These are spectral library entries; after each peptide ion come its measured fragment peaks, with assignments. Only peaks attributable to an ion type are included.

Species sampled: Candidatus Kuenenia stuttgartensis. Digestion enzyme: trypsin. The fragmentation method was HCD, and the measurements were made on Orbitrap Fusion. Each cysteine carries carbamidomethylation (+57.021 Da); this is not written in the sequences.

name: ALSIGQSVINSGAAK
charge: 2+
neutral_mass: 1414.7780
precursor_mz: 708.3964
msms:
  1231.670: 17.81  # y13+
  1214.650: 1.84  # y13-NH3+
  1144.638: 12.77  # y12+
  1031.554: 100.00  # y11+
  1014.527: 10.99  # y11-NH3+
  1013.542: 3.86  # y11-H2O+
  974.532: 16.46  # y10+
  957.505: 6.17  # y10-NH3+
  956.521: 2.02  # y10-H2O+
  846.473: 47.80  # y9+
  828.463: 2.35  # y9-H2O+
  759.440: 18.92  # y8+
  660.371: 33.47  # y7+
  572.823: 1.47  # y12++
  552.317: 1.52  # b6-H2O+
  547.287: 21.96  # y6+
  530.260: 2.38  # y6-NH3+
  478.764: 3.57  # y10-H2O++
  442.269: 1.51  # b5+
  433.243: 10.70  # y5+
  424.258: 1.64  # b5-H2O+
  386.205: 2.28  # int(SIGQ)
  367.236: 9.05  # b4-H2O+
  346.210: 5.02  # y4+
  329.184: 3.93  # y4-NH3+
  299.173: 3.15  # int(IGQ)
  289.189: 1.86  # y3+
  273.121: 1.89  # int(GQS)
  272.162: 26.90  # b3+
  258.146: 2.82  # int(SIG)
  255.110: 1.60  # int(GQS-H2O)
  254.151: 28.39  # b3-H2O+
  240.136: 1.82  # int(SIG-H2O)
  218.151: 3.98  # y2+
  201.125: 10.02  # y2-NH3+
  186.088: 3.61  # int(GQ)
  185.130: 22.39  # b2+
  157.135: 19.74  # a2+
  147.114: 2.98  # y1+
  129.103: 3.37  # y1-H2O+
Match confidence: near certain